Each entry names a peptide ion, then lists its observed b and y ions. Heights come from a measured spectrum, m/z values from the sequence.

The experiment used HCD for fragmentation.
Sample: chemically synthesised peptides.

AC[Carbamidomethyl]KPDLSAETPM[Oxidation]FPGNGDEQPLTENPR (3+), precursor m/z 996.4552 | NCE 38
175.119 : 472 = y1
232.075 : 154 = b2
272.172 : 303 = y2
386.215 : 260 = y3
515.257 : 128 = y4
616.305 : 203 = y5
685.334 : 64 = b6
729.389 : 129 = y6
762.358 : 90 = y14²⁺
826.442 : 999 = y7
954.500 : 192 = y8
972.445 : 111 = b9
1073.493 : 87 = b10
1083.543 : 361 = y9
1198.570 : 106 = y10
1255.591 : 214 = y11
1426.656 : 159 = y13
1523.708 : 282 = y14

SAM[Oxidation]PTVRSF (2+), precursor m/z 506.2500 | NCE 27
159.076 : 48 = b2
166.086 : 7 = y1
253.118 : 8 = y2
306.112 : 87 = b3
353.698 : 39 = y6²⁺
380.195 : 2 = b7²⁺
403.165 : 1 = b4
409.219 : 28 = y3
423.711 : 3 = b8²⁺
427.215 : 300 = y7²⁺
462.734 : 5 = y8²⁺
504.212 : 3 = b5
508.288 : 19 = y4
603.281 : 1 = b6
609.336 : 35 = y5
706.388 : 999 = y6
759.382 : 5 = b7
846.414 : 3 = b8
853.424 : 51 = y7

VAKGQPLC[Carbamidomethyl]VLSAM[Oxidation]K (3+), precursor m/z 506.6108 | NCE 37
147.113 : 148 = y1
171.113 : 121 = b2
242.648 : 28 = b5²⁺
291.174 : 198 = b6²⁺
294.148 : 321 = y2
299.208 : 36 = b3
347.716 : 32 = b7²⁺
356.229 : 51 = b4
365.185 : 237 = y3
427.731 : 13 = b8²⁺
452.217 : 559 = y4
484.288 : 999 = b5
565.301 : 511 = y5
581.341 : 192 = b6
664.370 : 272 = y6
694.425 : 186 = b7
709.878 : 9 = y13²⁺
824.400 : 285 = y7
854.455 : 128 = b8
937.485 : 30 = y8
953.524 : 35 = b9
1034.537 : 17 = y9